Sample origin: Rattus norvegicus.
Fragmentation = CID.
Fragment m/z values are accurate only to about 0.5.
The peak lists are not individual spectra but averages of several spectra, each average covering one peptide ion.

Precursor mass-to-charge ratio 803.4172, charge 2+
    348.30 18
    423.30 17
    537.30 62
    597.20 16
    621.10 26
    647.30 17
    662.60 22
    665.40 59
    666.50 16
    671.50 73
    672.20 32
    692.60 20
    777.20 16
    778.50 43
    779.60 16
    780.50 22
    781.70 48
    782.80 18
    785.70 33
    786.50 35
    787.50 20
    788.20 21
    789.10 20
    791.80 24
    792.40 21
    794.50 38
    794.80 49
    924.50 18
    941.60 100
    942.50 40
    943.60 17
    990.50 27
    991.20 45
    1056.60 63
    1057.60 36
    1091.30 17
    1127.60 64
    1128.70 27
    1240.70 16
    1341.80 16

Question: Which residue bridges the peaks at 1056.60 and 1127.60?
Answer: A difference of 71.00 is observed; it matches alanine (A), residue mass 71.04.

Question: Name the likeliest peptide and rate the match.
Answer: TYTLADYLKNTFR, probability 0.99

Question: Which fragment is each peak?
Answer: y7 at 941.60; y11++ at 671.50; y9 at 1127.60; y8 at 1056.60; y4 at 537.30; y5 or b6 at 665.40; precursor-H2O++ at 794.80; y6 at 778.50; y7 iso1 at 942.50; y8 iso1 at 1057.60; y9 iso1 at 1128.70; y10++ at 621.10; y11-H2O++ at 662.60; y7-NH3 at 924.50; b3-H2O at 348.30; b6-H2O at 647.30; y3 at 423.30; y6 iso1 at 779.60; y10 at 1240.70; y11 at 1341.80

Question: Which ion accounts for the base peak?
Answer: The annotation at m/z 941.60 is y7, which stands for the last 7 residues (YLKNTFR), charge 1+.

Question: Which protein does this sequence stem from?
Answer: Dipeptidyl peptidase 4 (Dpp4, P14740), residues 40 to 52.